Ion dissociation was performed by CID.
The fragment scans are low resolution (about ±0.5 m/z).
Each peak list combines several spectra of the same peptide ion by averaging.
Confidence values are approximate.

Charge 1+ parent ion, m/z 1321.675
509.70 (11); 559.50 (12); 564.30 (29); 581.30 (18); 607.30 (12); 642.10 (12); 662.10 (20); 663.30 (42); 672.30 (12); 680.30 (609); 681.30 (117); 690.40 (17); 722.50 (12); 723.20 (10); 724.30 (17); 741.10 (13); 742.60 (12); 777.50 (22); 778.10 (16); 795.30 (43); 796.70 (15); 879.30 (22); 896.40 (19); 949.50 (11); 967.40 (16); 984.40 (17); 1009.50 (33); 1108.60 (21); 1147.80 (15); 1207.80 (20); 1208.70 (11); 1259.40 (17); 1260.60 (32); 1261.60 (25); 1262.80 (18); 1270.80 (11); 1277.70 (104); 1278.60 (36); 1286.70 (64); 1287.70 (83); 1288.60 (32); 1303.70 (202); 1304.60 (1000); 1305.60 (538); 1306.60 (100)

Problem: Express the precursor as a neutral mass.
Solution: It comes to 1320.668 Da, via (m/z − 1.00728) × 1.

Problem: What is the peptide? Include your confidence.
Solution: NVVITDVNEYR
Probability: 0.99
Next best: -

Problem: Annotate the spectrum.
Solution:
680.30	y5
681.30	y5 M+1
795.30	y6
1009.50	y8
1108.60	y9
1303.70	p-H2O
1304.60	p-NH3

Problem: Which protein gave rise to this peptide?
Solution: L-threonine 3-dehydrogenase (tdh, P07913), residues 190 to 200.

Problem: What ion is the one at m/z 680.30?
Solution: The peak at m/z 680.30 comes from y5, that is, the last 5 residues (VNEYR), charge 1+.